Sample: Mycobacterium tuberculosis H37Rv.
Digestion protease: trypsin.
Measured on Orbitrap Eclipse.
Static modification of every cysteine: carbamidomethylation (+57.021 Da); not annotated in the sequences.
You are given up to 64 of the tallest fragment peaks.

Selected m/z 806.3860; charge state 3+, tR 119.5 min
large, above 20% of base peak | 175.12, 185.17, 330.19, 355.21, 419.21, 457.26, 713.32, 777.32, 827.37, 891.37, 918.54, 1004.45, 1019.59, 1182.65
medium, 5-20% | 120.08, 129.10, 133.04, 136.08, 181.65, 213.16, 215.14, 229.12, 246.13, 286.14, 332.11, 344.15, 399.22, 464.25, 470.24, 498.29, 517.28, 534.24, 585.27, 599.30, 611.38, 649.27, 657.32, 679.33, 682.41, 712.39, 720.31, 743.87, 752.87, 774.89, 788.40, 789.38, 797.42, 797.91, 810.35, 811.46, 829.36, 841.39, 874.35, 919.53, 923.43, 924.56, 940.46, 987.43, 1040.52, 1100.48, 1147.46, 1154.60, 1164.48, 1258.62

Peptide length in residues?
Length: 22 residues.

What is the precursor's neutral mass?
First m/z − 1.00728, then × 3: 2416.136 Da.

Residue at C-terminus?
R, that is, arginine.

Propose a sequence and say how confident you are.
LVEGVLAEIDDVCLNGADDPM[+15.9949]R, 0.99

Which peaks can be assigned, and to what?
C(cam) immonium 133.04
y_1 175.12
a_2 185.17
b_2 213.16
int(VEG) 286.14
int(IDD) 344.15
y_3-64 355.21
b_4 399.22
y_3 419.21
b_5 498.29
y_4 534.24
y_5-64 585.27
b_6 611.38
y_5 649.27
b_7 682.41
y_7-64 713.32
y_6 720.31
y_7 777.32
b_8 811.46
y_8-64 827.37
y_8-17 874.35
y_8 891.37
y_9-64 940.46
y_9-17 987.43
y_9 1004.45
y_10-64 1100.48
y_10-17 1147.46
b_11 1154.60
y_10 1164.48

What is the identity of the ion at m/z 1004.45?
m/z 1004.45 is due to y_9, that is, the last 9 residues (LNGADDPMR), charge 1+.

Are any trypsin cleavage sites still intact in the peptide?
None were missed.

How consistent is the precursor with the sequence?
Using the theoretical m/z of 806.3823, one obtains an error of +4.6 ppm.